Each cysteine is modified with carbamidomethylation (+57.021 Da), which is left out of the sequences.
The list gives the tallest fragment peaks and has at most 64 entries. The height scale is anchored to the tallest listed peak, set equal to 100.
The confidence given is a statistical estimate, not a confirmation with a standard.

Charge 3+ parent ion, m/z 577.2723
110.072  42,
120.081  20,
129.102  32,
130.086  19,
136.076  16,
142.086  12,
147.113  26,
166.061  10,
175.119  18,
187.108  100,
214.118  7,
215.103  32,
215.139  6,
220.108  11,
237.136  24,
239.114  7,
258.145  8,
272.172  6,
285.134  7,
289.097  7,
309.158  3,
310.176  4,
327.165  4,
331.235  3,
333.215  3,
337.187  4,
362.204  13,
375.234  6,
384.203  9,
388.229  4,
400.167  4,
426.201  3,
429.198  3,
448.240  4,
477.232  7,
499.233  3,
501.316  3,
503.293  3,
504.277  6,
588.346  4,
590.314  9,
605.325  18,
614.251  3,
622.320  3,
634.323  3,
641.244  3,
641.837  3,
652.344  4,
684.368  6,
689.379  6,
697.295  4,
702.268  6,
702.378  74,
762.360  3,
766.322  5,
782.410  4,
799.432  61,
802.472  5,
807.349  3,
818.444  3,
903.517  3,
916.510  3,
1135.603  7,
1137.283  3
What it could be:
#1 VHFDDTSEPPTETVR | secure
Molecular formula: C74H112N20O28
Monoisotopic mass: 1728.7955 Da
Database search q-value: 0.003
From protein: Alpha-2-macroglobulin (A2M, Q7SIH1)
Protein positions: 720-734
Termini: one end was not made by the enzyme
Residues the ladder does not order: V1-H2, T6-E8, T13-V14
Peak assignments:
* 175.12 = y1
* 375.23 = y3
* 504.28 = y4
* 605.33 = y5
* 702.38 = y6
* 799.43 = y7
* 237.14 = b2
* 384.20 = b3
* 499.23 = b4
* 614.25 = b5
* 684.37 = y6-18
* 782.41 = y7-17
* 697.30 = b6-18
* 285.13 = int. HF
* 429.20 = int. PTET
* 110.07 = imm. H
* 120.08 = imm. F

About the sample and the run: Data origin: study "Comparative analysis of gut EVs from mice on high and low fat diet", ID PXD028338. Sample source (organism): Mus musculus. The proteins were cleaved with trypsin. Recorded on Q Exactive HF.